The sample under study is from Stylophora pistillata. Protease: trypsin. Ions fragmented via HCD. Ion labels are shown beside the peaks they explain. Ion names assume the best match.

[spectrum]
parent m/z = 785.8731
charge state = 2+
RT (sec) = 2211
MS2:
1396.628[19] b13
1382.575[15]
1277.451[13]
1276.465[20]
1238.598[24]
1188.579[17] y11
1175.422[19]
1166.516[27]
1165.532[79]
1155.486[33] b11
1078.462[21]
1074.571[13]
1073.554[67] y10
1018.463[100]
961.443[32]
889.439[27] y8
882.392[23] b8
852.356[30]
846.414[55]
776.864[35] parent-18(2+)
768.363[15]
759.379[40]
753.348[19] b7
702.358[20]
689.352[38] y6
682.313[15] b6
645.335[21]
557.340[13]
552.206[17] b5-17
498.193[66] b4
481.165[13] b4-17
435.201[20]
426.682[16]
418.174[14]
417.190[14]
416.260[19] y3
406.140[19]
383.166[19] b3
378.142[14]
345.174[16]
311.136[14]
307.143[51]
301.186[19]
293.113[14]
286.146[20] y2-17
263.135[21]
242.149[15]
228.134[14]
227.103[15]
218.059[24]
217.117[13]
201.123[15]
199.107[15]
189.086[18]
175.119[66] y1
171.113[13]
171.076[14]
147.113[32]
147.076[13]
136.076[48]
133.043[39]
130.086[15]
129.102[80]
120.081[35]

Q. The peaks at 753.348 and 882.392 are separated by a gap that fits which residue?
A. The interval measures 129.044 and matches glutamate (E), residue mass 129.043.

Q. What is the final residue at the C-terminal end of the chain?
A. Arginine, i.e. R.

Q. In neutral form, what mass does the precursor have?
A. A neutral mass of 1569.732 Da follows from (m/z − 1.00728) × 2.

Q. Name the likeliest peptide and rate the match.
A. {"[-17.0265]-QRDDALAESGELQR": 0.99}